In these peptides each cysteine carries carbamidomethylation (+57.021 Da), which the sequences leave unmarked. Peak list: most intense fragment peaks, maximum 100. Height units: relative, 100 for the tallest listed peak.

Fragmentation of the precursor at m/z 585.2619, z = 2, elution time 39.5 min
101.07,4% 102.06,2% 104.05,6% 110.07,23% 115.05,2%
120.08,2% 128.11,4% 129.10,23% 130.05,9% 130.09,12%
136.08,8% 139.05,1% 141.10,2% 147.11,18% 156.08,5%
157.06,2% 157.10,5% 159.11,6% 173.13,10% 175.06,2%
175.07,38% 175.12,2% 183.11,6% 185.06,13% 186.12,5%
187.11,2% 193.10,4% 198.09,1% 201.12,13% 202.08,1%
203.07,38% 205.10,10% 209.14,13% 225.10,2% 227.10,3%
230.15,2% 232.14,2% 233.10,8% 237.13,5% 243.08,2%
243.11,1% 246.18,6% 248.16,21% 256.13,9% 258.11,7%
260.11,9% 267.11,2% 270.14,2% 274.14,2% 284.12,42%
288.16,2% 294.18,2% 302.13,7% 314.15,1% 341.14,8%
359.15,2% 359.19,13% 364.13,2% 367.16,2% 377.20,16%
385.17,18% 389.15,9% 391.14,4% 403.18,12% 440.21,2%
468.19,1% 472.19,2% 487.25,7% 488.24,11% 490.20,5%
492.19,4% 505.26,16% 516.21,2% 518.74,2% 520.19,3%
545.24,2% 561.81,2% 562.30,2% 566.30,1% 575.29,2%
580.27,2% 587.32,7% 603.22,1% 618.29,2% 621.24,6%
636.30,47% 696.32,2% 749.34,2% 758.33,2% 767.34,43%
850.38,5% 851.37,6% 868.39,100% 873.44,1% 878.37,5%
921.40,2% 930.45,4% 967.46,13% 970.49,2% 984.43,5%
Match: DSVTMMQETK (99%)
PTMs: none; Formula: C46H80N12O19S2; Calculated mass: 1168.5104 Da; Explained intensity: 76%; Bonds covered: 8 of 9; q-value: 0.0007; Observed mass: 1168.509 Da; Specificity: one end was not made by the enzyme
Identified fragments: 868.39 (y7), 636.30 (y5), 767.34 (y6), 284.12 (b3-H2O), 175.07 (a2), 203.07 (b2), 129.10 (y1-H2O), 248.16 (y2), 147.11 (y1), 385.17 (b4-H2O), 377.20 (y3), 505.26 (y4), 359.19 (y3-H2O), 201.12 (internal VT), 967.46 (y8), 185.06 (b2-H2O), 130.09 (y1-NH3), 403.18 (b4), 488.24 (y4-NH3), 173.13 (internal VT-CO), 205.10 (internal TM-CO), 260.11 (internal MQ), 389.15 (internal MQE), 233.10 (internal TM), 302.13 (b3), 258.11 (internal QE), 487.25 (y4-H2O), 104.05 (Imm-M), 159.11 (internal SV-CO), 183.11 (internal VT-H2O), 850.38 (y7-H2O), 490.20 (internal MQET), 391.14 (internal MMQ), 101.07 (Imm-Q), 492.19 (internal TMMQ), 520.19 (internal MMQE), 516.21 (b5-H2O), 270.14 (internal SVT-H2O), 230.15 (y2-H2O), 274.14 (a3), 749.34 (y6-H2O), 618.29 (y5-H2O), 364.13 (internal TMM), 518.74 (y9-H2O(2+)), 102.06 (Imm-E), 288.16 (internal SVT), 187.11 (internal SV)

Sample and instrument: The proteins had been digested by trypsin. Tandem mass spectra were obtained on Q Exactive HF by means of HCD fragmentation.